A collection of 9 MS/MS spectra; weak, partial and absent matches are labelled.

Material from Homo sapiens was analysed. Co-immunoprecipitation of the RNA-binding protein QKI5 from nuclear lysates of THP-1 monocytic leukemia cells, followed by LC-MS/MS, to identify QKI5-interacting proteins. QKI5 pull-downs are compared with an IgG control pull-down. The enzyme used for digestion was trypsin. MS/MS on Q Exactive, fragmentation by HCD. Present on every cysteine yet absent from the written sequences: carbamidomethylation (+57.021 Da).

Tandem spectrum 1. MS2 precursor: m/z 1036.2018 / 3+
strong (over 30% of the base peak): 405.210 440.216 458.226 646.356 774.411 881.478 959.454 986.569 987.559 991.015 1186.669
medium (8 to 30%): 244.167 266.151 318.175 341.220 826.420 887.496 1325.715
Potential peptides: {"VGETAPPNAYTVTDLVEYSIVIQQLSNGK": "90%"}
Modified residues: none
Theoretical neutral mass: 3105.5870 Da
Error: -1.1 ppm
Matched intensity: 62%
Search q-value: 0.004
From protein: Dolichyl-diphosphooligosaccharide--protein glycosyltransferase 48 kDa subunit (DDOST, P39656)
Neutral mass: 3105.584 Da
Ion assignments: [(266.151, "internal-APP"), (318.175, "y3+"), (341.220, "internal-VIQ"), (405.210, "y4+"), (440.216, "b5-H2O+"), (458.226, "b5+"), (646.356, "y6+"), (774.411, "y7+"), (887.496, "y8+"), (986.569, "y9+"), (1186.669, "y11+")]

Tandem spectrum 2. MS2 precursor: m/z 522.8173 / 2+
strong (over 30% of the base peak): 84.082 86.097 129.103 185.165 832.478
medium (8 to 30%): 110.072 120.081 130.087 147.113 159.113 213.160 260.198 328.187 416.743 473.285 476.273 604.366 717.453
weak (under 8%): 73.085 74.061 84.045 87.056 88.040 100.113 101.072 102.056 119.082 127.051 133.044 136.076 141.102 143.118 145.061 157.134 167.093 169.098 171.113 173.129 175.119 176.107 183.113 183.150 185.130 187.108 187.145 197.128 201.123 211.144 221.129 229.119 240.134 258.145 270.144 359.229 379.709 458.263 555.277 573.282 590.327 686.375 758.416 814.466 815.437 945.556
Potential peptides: {"VIDLKSELK": "99%"}
Modified residues: none
Theoretical neutral mass: 1043.6227 Da
Error: -2.5 ppm
Matched intensity: 71%
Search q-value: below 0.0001
From protein: SAFB-like transcription modulator (SLTM, Q9NWH9)
Neutral mass: 1043.620 Da
Ion assignments: [(84.045, "Imm-E-H2O"), (84.082, "Imm-K-NH3"), (86.097, "Imm-L/I"), (88.040, "Imm-D"), (102.056, "Imm-E"), (129.103, "y1-H2O+"), (130.087, "y1-NH3+"), (147.113, "y1+"), (185.165, "a2+"), (201.123, "internal-ID-CO"), (213.160, "b2+"), (229.119, "internal-ID"), (260.198, "y2+"), (328.187, "b3+"), (359.229, "y6++"), (416.743, "y7++"), (458.263, "y4-H2O+"), (473.285, "y8++"), (476.273, "y4+"), (604.366, "y5+"), (717.453, "y6+"), (814.466, "y7-H2O+"), (832.478, "y7+"), (945.556, "y8+")]

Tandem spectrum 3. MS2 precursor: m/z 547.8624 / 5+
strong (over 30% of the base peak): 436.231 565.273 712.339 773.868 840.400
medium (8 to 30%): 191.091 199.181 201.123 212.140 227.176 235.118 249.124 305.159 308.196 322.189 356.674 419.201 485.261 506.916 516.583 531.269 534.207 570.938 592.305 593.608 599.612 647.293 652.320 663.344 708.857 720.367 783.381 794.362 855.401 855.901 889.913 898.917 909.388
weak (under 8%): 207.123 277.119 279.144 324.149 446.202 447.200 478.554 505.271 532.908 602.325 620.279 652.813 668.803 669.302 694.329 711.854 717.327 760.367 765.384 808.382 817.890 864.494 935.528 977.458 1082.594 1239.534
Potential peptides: {"GDHSHLFDSKDPPIYSVGAFENFR": "99%"}
Modified residues: none
Theoretical neutral mass: 2734.2776 Da
Error: -0.7 ppm
Matched intensity: 63%
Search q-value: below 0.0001
From protein: RNA-binding protein 12B (RBM12B, Q8IXT5)
Neutral mass: 2734.276 Da
Ion assignments: [(249.124, "internal-FE-CO"), (277.119, "internal-FE"), (305.159, "y2-NH3+"), (308.196, "internal-PPI"), (322.189, "y2+"), (324.149, "b6++"), (356.674, "y5++"), (419.201, "y3-NH3+"), (436.231, "y3+"), (446.202, "b12+++"), (478.554, "b13+++"), (534.207, "b5+"), (565.273, "y4+"), (599.612, "b16+++"), (620.279, "b11++"), (647.293, "b6+"), (668.803, "b12++"), (669.302, "b12++ iso1"), (694.329, "y5-H2O+"), (712.339, "y5+"), (717.327, "b13++"), (773.868, "b14++"), (783.381, "y6+"), (794.362, "b7+"), (840.400, "y7+"), (855.401, "b15++"), (855.901, "b15++ iso1"), (889.913, "b16-H2O++"), (898.917, "b16++"), (909.388, "b8+"), (1239.534, "b11+")]

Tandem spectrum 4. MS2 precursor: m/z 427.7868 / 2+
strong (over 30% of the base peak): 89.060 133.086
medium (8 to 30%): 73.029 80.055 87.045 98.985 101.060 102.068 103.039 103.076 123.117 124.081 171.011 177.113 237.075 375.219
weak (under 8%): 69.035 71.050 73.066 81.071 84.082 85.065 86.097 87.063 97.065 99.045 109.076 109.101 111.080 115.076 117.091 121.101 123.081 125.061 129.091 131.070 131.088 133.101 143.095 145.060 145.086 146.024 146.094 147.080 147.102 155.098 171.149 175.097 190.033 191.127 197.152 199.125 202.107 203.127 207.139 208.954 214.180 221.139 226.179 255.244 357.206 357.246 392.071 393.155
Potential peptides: unidentified
Neutral mass: 853.559 Da

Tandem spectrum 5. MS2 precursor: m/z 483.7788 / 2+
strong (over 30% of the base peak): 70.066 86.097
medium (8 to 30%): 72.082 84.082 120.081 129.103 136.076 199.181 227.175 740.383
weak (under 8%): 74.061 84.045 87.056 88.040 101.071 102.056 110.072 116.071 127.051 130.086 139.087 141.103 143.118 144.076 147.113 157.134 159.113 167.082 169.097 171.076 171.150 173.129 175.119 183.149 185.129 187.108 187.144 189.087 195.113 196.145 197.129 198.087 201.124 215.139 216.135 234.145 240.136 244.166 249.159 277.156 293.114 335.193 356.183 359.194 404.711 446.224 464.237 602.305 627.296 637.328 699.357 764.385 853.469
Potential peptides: none found
Neutral mass: 965.543 Da

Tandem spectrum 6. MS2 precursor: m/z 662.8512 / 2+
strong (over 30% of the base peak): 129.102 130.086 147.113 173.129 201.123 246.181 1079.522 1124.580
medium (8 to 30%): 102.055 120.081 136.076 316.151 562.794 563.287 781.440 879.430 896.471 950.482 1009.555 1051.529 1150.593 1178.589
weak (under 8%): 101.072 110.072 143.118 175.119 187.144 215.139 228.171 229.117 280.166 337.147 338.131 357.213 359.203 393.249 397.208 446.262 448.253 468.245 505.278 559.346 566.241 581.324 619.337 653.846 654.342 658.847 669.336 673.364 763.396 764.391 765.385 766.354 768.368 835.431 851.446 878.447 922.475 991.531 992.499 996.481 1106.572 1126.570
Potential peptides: no reliable match
Neutral mass: 1323.688 Da

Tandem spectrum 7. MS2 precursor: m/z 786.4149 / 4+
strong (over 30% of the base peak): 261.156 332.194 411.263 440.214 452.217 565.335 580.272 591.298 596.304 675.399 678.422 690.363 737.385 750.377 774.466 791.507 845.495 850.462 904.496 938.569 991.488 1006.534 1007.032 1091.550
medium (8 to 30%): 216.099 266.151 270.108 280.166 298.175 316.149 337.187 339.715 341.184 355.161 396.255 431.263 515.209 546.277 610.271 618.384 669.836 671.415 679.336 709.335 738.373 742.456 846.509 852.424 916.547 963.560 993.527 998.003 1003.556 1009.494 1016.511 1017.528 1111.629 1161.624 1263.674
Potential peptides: none found
Neutral mass: 3141.630 Da

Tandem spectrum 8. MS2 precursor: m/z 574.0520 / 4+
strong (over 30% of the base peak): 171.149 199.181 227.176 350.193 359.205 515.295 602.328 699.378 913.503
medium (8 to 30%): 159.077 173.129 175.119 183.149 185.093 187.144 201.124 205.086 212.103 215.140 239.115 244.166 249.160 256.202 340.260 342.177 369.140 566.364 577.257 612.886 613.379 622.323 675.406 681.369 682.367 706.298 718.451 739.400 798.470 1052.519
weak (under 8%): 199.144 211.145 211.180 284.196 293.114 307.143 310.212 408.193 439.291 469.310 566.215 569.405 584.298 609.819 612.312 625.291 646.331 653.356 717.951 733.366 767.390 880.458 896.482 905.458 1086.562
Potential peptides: no confident match
Neutral mass: 2292.179 Da

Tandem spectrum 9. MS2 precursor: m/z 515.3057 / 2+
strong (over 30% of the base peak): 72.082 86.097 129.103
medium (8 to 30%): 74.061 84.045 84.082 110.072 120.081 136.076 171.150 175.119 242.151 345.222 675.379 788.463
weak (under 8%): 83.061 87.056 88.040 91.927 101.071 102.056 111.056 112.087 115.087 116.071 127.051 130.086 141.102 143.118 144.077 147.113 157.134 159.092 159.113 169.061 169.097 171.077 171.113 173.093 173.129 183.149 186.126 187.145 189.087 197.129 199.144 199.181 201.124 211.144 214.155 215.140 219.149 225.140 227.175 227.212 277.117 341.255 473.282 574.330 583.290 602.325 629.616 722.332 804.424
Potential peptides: {"AGILTTLNAR": "75%", "other": "25%"}
Neutral mass: 1028.597 Da
Ion assignments: [(74.061, "Imm-T"), (86.097, "Imm-L/I"), (87.056, "Imm-N"), (101.071, "a2+"), (111.056, "b2-H2O+"), (112.087, "Imm-R-NH3"), (175.119, "y1+"), (214.155, "a3+"), (242.151, "b3+"), (473.282, "y4+"), (574.330, "y5+"), (675.379, "y6+"), (788.463, "y7+")]